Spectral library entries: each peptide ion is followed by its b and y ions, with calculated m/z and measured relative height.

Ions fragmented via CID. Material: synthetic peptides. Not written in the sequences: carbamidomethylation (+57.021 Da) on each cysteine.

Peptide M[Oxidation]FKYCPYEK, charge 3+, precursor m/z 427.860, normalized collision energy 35
-----
mass_to_charge=1006.416 | rel_int=1 | ann=b7+
mass_to_charge=859.365 | rel_int=3 | ann=y6+
mass_to_charge=746.300 | rel_int=5 | ann=b5+
mass_to_charge=696.302 | rel_int=3 | ann=y5+
mass_to_charge=586.269 | rel_int=6 | ann=b4+
mass_to_charge=568.233 | rel_int=32 | ann=b8++
mass_to_charge=567.768 | rel_int=36 | ann=y8++
mass_to_charge=536.271 | rel_int=100 | ann=y4+
mass_to_charge=503.712 | rel_int=12 | ann=b7++
mass_to_charge=494.234 | rel_int=41 | ann=y7++
mass_to_charge=439.219 | rel_int=7 | ann=y3+
mass_to_charge=430.186 | rel_int=2 | ann=y6++
mass_to_charge=422.180 | rel_int=14 | ann=b6++
mass_to_charge=373.654 | rel_int=51 | ann=b5++
mass_to_charge=348.655 | rel_int=6 | ann=y5++
mass_to_charge=295.111 | rel_int=5 | ann=b2+
mass_to_charge=293.638 | rel_int=3 | ann=b4++
mass_to_charge=276.155 | rel_int=6 | ann=y2+
mass_to_charge=268.639 | rel_int=22 | ann=y4++
mass_to_charge=212.107 | rel_int=1 | ann=b3++
mass_to_charge=147.113 | rel_int=8 | ann=y1+
-----

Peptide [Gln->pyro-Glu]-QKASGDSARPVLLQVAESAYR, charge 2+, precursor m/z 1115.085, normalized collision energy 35
-----
mass_to_charge=1733.918 | rel_int=6 | ann=b17+
mass_to_charge=1604.875 | rel_int=1 | ann=b16+
mass_to_charge=1533.838 | rel_int=1 | ann=b15+
mass_to_charge=1434.770 | rel_int=2 | ann=b14+
mass_to_charge=1345.747 | rel_int=25 | ann=y12+
mass_to_charge=1306.711 | rel_int=2 | ann=b13+
mass_to_charge=1248.695 | rel_int=1 | ann=y11+
mass_to_charge=1193.627 | rel_int=2 | ann=b12+
mass_to_charge=1149.626 | rel_int=4 | ann=y10+
mass_to_charge=1080.543 | rel_int=2 | ann=b11+
mass_to_charge=1036.542 | rel_int=5 | ann=y9+
mass_to_charge=995.521 | rel_int=5 | ann=y19++
mass_to_charge=981.475 | rel_int=3 | ann=b10+
mass_to_charge=960.003 | rel_int=1 | ann=y18++
mass_to_charge=923.458 | rel_int=4 | ann=y8+
mass_to_charge=916.487 | rel_int=2 | ann=y17++
mass_to_charge=887.976 | rel_int=3 | ann=y16++
mass_to_charge=884.422 | rel_int=7 | ann=b9+
mass_to_charge=867.463 | rel_int=2 | ann=b17++
mass_to_charge=830.462 | rel_int=100 | ann=y15++
mass_to_charge=795.400 | rel_int=3 | ann=y7+
mass_to_charge=786.946 | rel_int=3 | ann=y14++
mass_to_charge=751.428 | rel_int=2 | ann=y13++
mass_to_charge=696.331 | rel_int=2 | ann=y6+
mass_to_charge=625.294 | rel_int=1 | ann=y5+
mass_to_charge=624.851 | rel_int=1 | ann=y11++
mass_to_charge=570.252 | rel_int=1 | ann=b6+
mass_to_charge=496.251 | rel_int=9 | ann=y4+
-----

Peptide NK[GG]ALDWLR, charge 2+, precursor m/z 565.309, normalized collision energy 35
-----
mass_to_charge=1015.568 | rel_int=1 | ann=y7+
mass_to_charge=955.500 | rel_int=13 | ann=b7+
mass_to_charge=842.416 | rel_int=7 | ann=b6+
mass_to_charge=773.430 | rel_int=100 | ann=y6+
mass_to_charge=702.393 | rel_int=39 | ann=y5+
mass_to_charge=656.336 | rel_int=15 | ann=b5+
mass_to_charge=589.309 | rel_int=32 | ann=y4+
mass_to_charge=541.309 | rel_int=21 | ann=b4+
mass_to_charge=508.288 | rel_int=60 | ann=y7++
mass_to_charge=478.253 | rel_int=8 | ann=b7++
mass_to_charge=474.282 | rel_int=31 | ann=y3+
mass_to_charge=428.225 | rel_int=20 | ann=b3+
mass_to_charge=421.711 | rel_int=3 | ann=b6++
mass_to_charge=387.219 | rel_int=7 | ann=y6++
mass_to_charge=357.188 | rel_int=43 | ann=b2+
mass_to_charge=351.700 | rel_int=1 | ann=y5++
mass_to_charge=328.672 | rel_int=2 | ann=b5++
mass_to_charge=295.158 | rel_int=3 | ann=y4++
mass_to_charge=288.203 | rel_int=19 | ann=y2+
mass_to_charge=271.158 | rel_int=4 | ann=b4++
mass_to_charge=175.119 | rel_int=9 | ann=y1+
-----

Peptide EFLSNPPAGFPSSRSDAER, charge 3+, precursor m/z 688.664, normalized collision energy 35
-----
mass_to_charge=894.437 | rel_int=9 | ann=y17++
mass_to_charge=837.895 | rel_int=20 | ann=y16++
mass_to_charge=820.391 | rel_int=1 | ann=y7+
mass_to_charge=794.379 | rel_int=18 | ann=y15++
mass_to_charge=737.358 | rel_int=100 | ann=y14++
mass_to_charge=733.359 | rel_int=1 | ann=y6+
mass_to_charge=640.305 | rel_int=4 | ann=y12++
mass_to_charge=604.786 | rel_int=5 | ann=y11++
mass_to_charge=591.277 | rel_int=7 | ann=b5+
mass_to_charge=576.276 | rel_int=2 | ann=y10++
mass_to_charge=502.741 | rel_int=6 | ann=y9++
mass_to_charge=477.234 | rel_int=2 | ann=b4+
mass_to_charge=454.215 | rel_int=2 | ann=y8++
mass_to_charge=390.202 | rel_int=2 | ann=b3+
mass_to_charge=375.199 | rel_int=2 | ann=y3+
mass_to_charge=277.118 | rel_int=2 | ann=b2+
-----

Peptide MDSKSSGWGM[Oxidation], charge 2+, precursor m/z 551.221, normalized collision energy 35
-----
mass_to_charge=970.393 | rel_int=49 | ann=y9+
mass_to_charge=936.388 | rel_int=71 | ann=b9+
mass_to_charge=879.367 | rel_int=100 | ann=b8+
mass_to_charge=855.367 | rel_int=95 | ann=y8+
mass_to_charge=768.334 | rel_int=15 | ann=y7+
mass_to_charge=693.287 | rel_int=23 | ann=b7+
mass_to_charge=640.240 | rel_int=40 | ann=y6+
mass_to_charge=636.266 | rel_int=30 | ann=b6+
mass_to_charge=485.700 | rel_int=5 | ann=y9++
mass_to_charge=468.698 | rel_int=31 | ann=b9++
mass_to_charge=466.175 | rel_int=31 | ann=y4+
mass_to_charge=462.202 | rel_int=15 | ann=b4+
mass_to_charge=440.187 | rel_int=2 | ann=b8++
mass_to_charge=428.187 | rel_int=10 | ann=y8++
mass_to_charge=409.154 | rel_int=28 | ann=y3+
mass_to_charge=384.671 | rel_int=1 | ann=y7++
mass_to_charge=347.147 | rel_int=2 | ann=b7++
mass_to_charge=334.107 | rel_int=11 | ann=b3+
mass_to_charge=247.075 | rel_int=37 | ann=b2+
mass_to_charge=223.075 | rel_int=65 | ann=y2+
mass_to_charge=166.053 | rel_int=26 | ann=y1+
-----

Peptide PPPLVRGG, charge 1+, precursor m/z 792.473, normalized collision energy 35
-----
mass_to_charge=717.441 | rel_int=20 | ann=b7+
mass_to_charge=695.420 | rel_int=41 | ann=y7+
mass_to_charge=660.419 | rel_int=100 | ann=b6+
mass_to_charge=598.367 | rel_int=61 | ann=y6+
mass_to_charge=504.318 | rel_int=34 | ann=b5+
mass_to_charge=501.314 | rel_int=3 | ann=y5+
mass_to_charge=405.250 | rel_int=17 | ann=b4+
mass_to_charge=388.230 | rel_int=6 | ann=y4+
mass_to_charge=292.166 | rel_int=1 | ann=b3+
mass_to_charge=289.162 | rel_int=5 | ann=y3+
-----

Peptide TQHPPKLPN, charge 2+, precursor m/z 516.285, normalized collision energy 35
-----
mass_to_charge=802.457 | rel_int=40 | ann=y7+
mass_to_charge=689.373 | rel_int=5 | ann=b6+
mass_to_charge=665.398 | rel_int=100 | ann=y6+
mass_to_charge=568.345 | rel_int=6 | ann=y5+
mass_to_charge=471.293 | rel_int=5 | ann=y4+
mass_to_charge=465.761 | rel_int=2 | ann=y8++
mass_to_charge=450.259 | rel_int=18 | ann=b8++
mass_to_charge=401.732 | rel_int=96 | ann=y7++
mass_to_charge=367.172 | rel_int=77 | ann=b3+
mass_to_charge=343.198 | rel_int=1 | ann=y3+
mass_to_charge=333.203 | rel_int=13 | ann=y6++
mass_to_charge=230.114 | rel_int=29 | ann=y2+
-----

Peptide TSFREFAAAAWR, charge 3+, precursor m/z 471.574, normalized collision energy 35
-----
mass_to_charge=981.479 | rel_int=2 | ann=b9+
mass_to_charge=910.442 | rel_int=10 | ann=b8+
mass_to_charge=839.405 | rel_int=25 | ann=b7+
mass_to_charge=792.415 | rel_int=1 | ann=y7+
mass_to_charge=768.367 | rel_int=13 | ann=b6+
mass_to_charge=656.333 | rel_int=9 | ann=y11++
mass_to_charge=645.347 | rel_int=21 | ann=y6+
mass_to_charge=621.299 | rel_int=7 | ann=b5+
mass_to_charge=619.801 | rel_int=5 | ann=b11++
mass_to_charge=612.817 | rel_int=65 | ann=y10++
mass_to_charge=574.310 | rel_int=81 | ann=y5+
mass_to_charge=539.283 | rel_int=9 | ann=y9++
mass_to_charge=526.762 | rel_int=18 | ann=b10++
mass_to_charge=503.272 | rel_int=94 | ann=y4+
mass_to_charge=492.257 | rel_int=33 | ann=b4+
mass_to_charge=491.243 | rel_int=38 | ann=b9++
mass_to_charge=455.725 | rel_int=51 | ann=b8++
mass_to_charge=432.235 | rel_int=100 | ann=y3+
mass_to_charge=420.206 | rel_int=52 | ann=b7++
mass_to_charge=396.711 | rel_int=6 | ann=y7++
mass_to_charge=384.687 | rel_int=14 | ann=b6++
mass_to_charge=361.198 | rel_int=46 | ann=y2+
mass_to_charge=336.155 | rel_int=2 | ann=b3+
mass_to_charge=323.177 | rel_int=10 | ann=y6++
mass_to_charge=311.153 | rel_int=2 | ann=b5++
mass_to_charge=287.658 | rel_int=33 | ann=y5++
mass_to_charge=252.140 | rel_int=11 | ann=y4++
mass_to_charge=216.621 | rel_int=3 | ann=y3++
mass_to_charge=189.087 | rel_int=8 | ann=b2+
mass_to_charge=175.119 | rel_int=7 | ann=y1+
-----

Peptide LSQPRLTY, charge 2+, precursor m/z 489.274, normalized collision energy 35
-----
mass_to_charge=864.457 | rel_int=7 | ann=y7+
mass_to_charge=796.468 | rel_int=21 | ann=b7+
mass_to_charge=777.425 | rel_int=22 | ann=y6+
mass_to_charge=695.420 | rel_int=6 | ann=b6+
mass_to_charge=649.367 | rel_int=100 | ann=y5+
mass_to_charge=582.336 | rel_int=2 | ann=b5+
mass_to_charge=552.314 | rel_int=2 | ann=y4+
mass_to_charge=432.732 | rel_int=6 | ann=y7++
mass_to_charge=398.737 | rel_int=19 | ann=b7++
mass_to_charge=389.216 | rel_int=16 | ann=y6++
mass_to_charge=329.182 | rel_int=7 | ann=b3+
mass_to_charge=283.129 | rel_int=6 | ann=y2+
mass_to_charge=201.123 | rel_int=9 | ann=b2+
mass_to_charge=182.081 | rel_int=17 | ann=y1+
-----

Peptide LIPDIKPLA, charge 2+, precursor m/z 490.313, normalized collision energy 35
-----
mass_to_charge=777.487 | rel_int=1 | ann=b7+
mass_to_charge=753.451 | rel_int=45 | ann=y7+
mass_to_charge=445.789 | rel_int=10 | ann=b8++
mass_to_charge=433.771 | rel_int=2 | ann=y8++
mass_to_charge=377.229 | rel_int=100 | ann=y7++
mass_to_charge=328.703 | rel_int=1 | ann=y6++
mass_to_charge=227.175 | rel_int=16 | ann=b2+
-----

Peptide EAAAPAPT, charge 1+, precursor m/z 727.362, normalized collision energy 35
-----
mass_to_charge=608.304 | rel_int=5 | ann=b7+
mass_to_charge=527.282 | rel_int=7 | ann=y6+
mass_to_charge=511.251 | rel_int=62 | ann=b6+
mass_to_charge=456.245 | rel_int=24 | ann=y5+
mass_to_charge=440.214 | rel_int=6 | ann=b5+
mass_to_charge=385.208 | rel_int=100 | ann=y4+
mass_to_charge=343.161 | rel_int=5 | ann=b4+
mass_to_charge=288.155 | rel_int=1 | ann=y3+
mass_to_charge=272.124 | rel_int=2 | ann=b3+
mass_to_charge=217.118 | rel_int=25 | ann=y2+
-----

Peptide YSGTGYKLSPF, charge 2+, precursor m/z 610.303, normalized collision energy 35
-----
mass_to_charge=1056.536 | rel_int=6 | ann=y10+
mass_to_charge=969.504 | rel_int=32 | ann=y9+
mass_to_charge=957.468 | rel_int=100 | ann=b9+
mass_to_charge=912.483 | rel_int=6 | ann=y8+
mass_to_charge=870.436 | rel_int=12 | ann=b8+
mass_to_charge=811.435 | rel_int=31 | ann=y7+
mass_to_charge=757.352 | rel_int=5 | ann=b7+
mass_to_charge=754.413 | rel_int=10 | ann=y6+
mass_to_charge=629.257 | rel_int=4 | ann=b6+
mass_to_charge=591.350 | rel_int=10 | ann=y5+
mass_to_charge=528.772 | rel_int=5 | ann=y10++
mass_to_charge=527.764 | rel_int=6 | ann=b10++
mass_to_charge=485.256 | rel_int=3 | ann=y9++
mass_to_charge=479.237 | rel_int=2 | ann=b9++
mass_to_charge=466.193 | rel_int=3 | ann=b5+
mass_to_charge=463.255 | rel_int=3 | ann=y4+
mass_to_charge=409.172 | rel_int=6 | ann=b4+
mass_to_charge=350.171 | rel_int=8 | ann=y3+
mass_to_charge=263.139 | rel_int=56 | ann=y2+
mass_to_charge=251.103 | rel_int=9 | ann=b2+
-----

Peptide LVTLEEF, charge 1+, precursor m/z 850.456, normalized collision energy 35
-----
mass_to_charge=737.372 | rel_int=7 | ann=y6+
mass_to_charge=685.377 | rel_int=100 | ann=b6+
mass_to_charge=638.303 | rel_int=27 | ann=y5+
mass_to_charge=556.334 | rel_int=38 | ann=b5+
mass_to_charge=537.255 | rel_int=8 | ann=y4+
mass_to_charge=427.292 | rel_int=8 | ann=b4+
mass_to_charge=424.171 | rel_int=4 | ann=y3+
mass_to_charge=314.207 | rel_int=4 | ann=b3+
mass_to_charge=295.129 | rel_int=2 | ann=y2+
-----

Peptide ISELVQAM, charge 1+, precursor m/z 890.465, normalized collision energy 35
-----
mass_to_charge=777.381 | rel_int=1 | ann=y7+
mass_to_charge=741.414 | rel_int=100 | ann=b7+
mass_to_charge=690.349 | rel_int=5 | ann=y6+
mass_to_charge=670.377 | rel_int=43 | ann=b6+
mass_to_charge=561.307 | rel_int=4 | ann=y5+
mass_to_charge=542.318 | rel_int=26 | ann=b5+
mass_to_charge=448.222 | rel_int=5 | ann=y4+
mass_to_charge=443.250 | rel_int=7 | ann=b4+
mass_to_charge=349.154 | rel_int=9 | ann=y3+
mass_to_charge=330.166 | rel_int=11 | ann=b3+
-----